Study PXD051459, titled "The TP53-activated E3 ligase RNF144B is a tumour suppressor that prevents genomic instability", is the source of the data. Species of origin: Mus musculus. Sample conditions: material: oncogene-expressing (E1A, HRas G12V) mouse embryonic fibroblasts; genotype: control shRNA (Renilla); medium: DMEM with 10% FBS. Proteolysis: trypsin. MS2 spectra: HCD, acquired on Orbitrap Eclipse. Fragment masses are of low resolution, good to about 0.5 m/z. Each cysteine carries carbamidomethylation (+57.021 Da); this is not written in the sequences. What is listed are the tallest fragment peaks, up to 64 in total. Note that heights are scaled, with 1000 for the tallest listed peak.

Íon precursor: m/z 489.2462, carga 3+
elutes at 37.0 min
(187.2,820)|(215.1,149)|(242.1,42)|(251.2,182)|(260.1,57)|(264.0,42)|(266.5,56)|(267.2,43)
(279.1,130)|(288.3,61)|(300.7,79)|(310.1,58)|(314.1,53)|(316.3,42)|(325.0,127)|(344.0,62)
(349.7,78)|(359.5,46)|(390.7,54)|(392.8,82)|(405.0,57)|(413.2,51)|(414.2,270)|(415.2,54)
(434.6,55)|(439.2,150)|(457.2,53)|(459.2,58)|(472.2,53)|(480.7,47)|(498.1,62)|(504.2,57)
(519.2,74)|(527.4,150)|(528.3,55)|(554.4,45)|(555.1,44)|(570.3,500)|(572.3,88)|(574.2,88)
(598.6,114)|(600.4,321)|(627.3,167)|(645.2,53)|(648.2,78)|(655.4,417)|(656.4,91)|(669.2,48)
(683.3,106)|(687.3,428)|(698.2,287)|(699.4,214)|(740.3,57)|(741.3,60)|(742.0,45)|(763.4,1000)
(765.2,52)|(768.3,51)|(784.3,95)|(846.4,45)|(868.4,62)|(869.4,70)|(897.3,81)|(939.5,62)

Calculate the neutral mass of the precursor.
Applying (m/z − 1.00728) × 3 yields 1464.717 Da.

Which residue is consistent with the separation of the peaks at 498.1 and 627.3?
A residue mass of 129.0, that of glutamate (E), matches the observed gap of 129.2.

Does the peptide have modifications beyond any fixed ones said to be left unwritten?
No, none to report.

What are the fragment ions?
[(187.2, "y_2"), (414.2, "y_4"), (415.2, "y_4+i"), (498.1, "b_4"), (527.4, "y_5"), (528.3, "y_5+i"), (598.6, "y_6"), (600.4, "y_12²⁺"), (627.3, "b_5"), (655.4, "y_7"), (656.4, "y_7+i"), (698.2, "b_6"), (868.4, "b_8"), (939.5, "b_9")]

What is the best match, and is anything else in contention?
HECAEALGAIARPA
Assignment confidence: 0.99

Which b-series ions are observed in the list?
b4, b5, b6, b8 and b9.